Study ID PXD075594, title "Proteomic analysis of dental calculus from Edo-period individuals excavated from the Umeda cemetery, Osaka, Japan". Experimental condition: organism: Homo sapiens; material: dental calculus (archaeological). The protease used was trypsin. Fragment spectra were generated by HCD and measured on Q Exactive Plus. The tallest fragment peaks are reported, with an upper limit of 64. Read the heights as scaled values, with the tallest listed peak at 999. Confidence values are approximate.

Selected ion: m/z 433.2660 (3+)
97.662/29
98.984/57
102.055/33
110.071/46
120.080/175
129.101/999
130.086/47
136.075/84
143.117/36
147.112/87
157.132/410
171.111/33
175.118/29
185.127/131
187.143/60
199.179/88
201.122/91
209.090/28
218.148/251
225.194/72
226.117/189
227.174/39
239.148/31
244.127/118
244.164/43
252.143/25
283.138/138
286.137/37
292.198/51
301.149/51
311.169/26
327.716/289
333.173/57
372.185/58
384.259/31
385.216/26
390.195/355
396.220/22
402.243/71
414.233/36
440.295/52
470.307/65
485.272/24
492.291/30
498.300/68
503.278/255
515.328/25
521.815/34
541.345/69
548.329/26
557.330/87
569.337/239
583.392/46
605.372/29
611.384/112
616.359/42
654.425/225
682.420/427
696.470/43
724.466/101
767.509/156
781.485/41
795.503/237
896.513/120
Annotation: {"218.148": "y2", "333.173": "y3", "390.195": "y4", "503.278": "y5", "252.143": "y5 2+", "616.359": "y6", "557.330": "y10 2+", "185.127": "b2", "440.295": "b4", "569.337": "b5", "682.420": "b6", "795.503": "b7", "201.122": "y2-NH3", "372.185": "y4-H2O", "485.272": "y5-H2O", "548.329": "y10-H2O 2+", "157.132": "a2", "541.345": "a5", "654.425": "a6", "767.509": "a7", "286.137": "int LGD", "301.149": "int GDK", "385.216": "int VRE", "414.233": "int LGDK", "498.300": "int LVRE", "102.055": "imm(E)"}
Sequences that fit:
- ALVRELLLGDKA: high, 99%
Matched intensity: 49%
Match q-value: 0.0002